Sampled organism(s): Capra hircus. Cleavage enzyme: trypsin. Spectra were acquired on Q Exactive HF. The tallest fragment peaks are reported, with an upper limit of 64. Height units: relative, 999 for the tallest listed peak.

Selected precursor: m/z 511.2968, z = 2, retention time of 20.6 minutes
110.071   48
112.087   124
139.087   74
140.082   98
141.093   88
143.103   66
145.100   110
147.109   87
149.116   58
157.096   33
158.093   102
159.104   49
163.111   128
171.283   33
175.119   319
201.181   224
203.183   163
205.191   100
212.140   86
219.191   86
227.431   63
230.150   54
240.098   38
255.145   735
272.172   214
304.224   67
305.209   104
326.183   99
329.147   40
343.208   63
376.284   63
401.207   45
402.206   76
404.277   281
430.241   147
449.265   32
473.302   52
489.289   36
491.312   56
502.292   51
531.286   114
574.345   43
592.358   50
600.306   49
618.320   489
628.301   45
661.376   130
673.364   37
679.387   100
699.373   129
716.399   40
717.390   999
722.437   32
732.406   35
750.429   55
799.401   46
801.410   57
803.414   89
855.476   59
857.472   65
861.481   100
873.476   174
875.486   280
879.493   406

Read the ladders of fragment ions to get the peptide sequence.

In neutral form, the 2+ precursor at m/z 511.2968 has a mass of 1020.579 Da.

y ions read from the C-terminal end; the starting point is water plus a proton (19.018):
y1 175.119: +156.101 = R
y2 272.172: +97.053 = P
y3 343.208: +71.036 = A
y4 430.241: +87.033 = S
y5 531.286: +101.045 = T
y6 618.320: +87.034 = S
Step from the last y ion to MH+: 403.27 = V with the terminal +304.21

Start at 1.007 (a proton) and follow the b series from the N-terminus:
b1 404.277: +403.270 = V with the terminal +304.21
b2 491.312: +87.035 = S
b3 592.358: +101.046 = T
b4 679.387: +87.029 = S
b5 750.429: +71.042 = A
Going from the last b ion to the whole peptide (MH+ minus water): 253.15 = a gap that fits P + R (order open)

The peptide in the match is [iTRAQ8plex]-VSTSAPR, at 1020.587 Da by calculation.

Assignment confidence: 0.99
Annotated peaks: 175.119 (y1+); 272.172 (y2+); 343.208 (y3+); 430.241 (y4+); 531.286 (y5+); 618.320 (y6+); 404.277 (b1+); 491.312 (b2+); 592.358 (b3+); 679.387 (b4+); 750.429 (b5+); 158.093 (y1-NH3+); 255.145 (y2-NH3+); 326.183 (y3-NH3+); 600.306 (y6-H2O+); 473.302 (b2-H2O+); 574.345 (b3-H2O+); 661.376 (b4-H2O+); 376.284 (a1+); 722.437 (a5+); 502.292 (p-H2O++); 112.087 (R-NH3 immonium)